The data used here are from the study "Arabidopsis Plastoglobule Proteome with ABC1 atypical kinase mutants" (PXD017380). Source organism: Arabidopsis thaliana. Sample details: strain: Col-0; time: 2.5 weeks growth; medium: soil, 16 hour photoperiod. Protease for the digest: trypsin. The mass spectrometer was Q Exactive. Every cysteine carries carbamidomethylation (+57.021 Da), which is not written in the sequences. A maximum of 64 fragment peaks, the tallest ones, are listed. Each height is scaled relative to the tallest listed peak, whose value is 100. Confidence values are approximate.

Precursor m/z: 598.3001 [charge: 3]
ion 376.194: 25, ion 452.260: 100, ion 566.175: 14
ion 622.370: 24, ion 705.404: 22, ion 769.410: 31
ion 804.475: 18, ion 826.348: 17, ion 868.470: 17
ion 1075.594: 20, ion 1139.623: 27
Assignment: FLDMFGDVVM[Oxidation]GIPHAK
ID confidence: 90%
Modified residues: oxidation on M10; Elemental formula: C82H125N19O22S2; Bonds covered: 6 of 15; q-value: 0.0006; Neutral mass: 1791.878 Da
Marked peaks:
376.19: b3
452.26: y4
622.37: y6
705.40: y7-CH4SO
769.41: y7
804.48: y8-CH4SO
826.35: b7
868.47: y8
1075.59: y11-CH4SO